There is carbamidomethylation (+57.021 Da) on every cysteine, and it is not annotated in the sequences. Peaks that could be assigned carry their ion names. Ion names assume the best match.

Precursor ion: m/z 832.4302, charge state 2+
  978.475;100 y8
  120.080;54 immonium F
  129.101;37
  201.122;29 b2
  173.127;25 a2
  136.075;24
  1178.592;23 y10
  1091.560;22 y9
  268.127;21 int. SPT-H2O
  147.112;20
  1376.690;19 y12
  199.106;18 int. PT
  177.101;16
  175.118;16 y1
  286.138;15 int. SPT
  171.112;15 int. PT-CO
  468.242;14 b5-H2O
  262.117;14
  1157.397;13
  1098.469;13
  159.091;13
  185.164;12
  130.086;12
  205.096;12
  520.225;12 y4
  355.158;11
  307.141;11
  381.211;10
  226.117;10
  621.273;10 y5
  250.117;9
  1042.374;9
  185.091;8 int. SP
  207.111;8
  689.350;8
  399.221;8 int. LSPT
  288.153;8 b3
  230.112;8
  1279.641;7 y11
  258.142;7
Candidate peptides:
  SLSPTSIFPLTGCQR 99%
Mods: only the fixed ones
Formula: C72H118N20O23S
Calculated mass: 1662.8399 Da
Mass error: +3.5 ppm
Cleavages seen: 9 of 14
Observed mass: 1662.846 Da

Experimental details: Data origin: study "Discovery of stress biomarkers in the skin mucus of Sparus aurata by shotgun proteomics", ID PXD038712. Origin (species): Sparus aurata. Conditions of this sample: material: skin mucus; treatment: hypoxia. The peptides result from digestion with trypsin. MS/MS acquired on Q Exactive.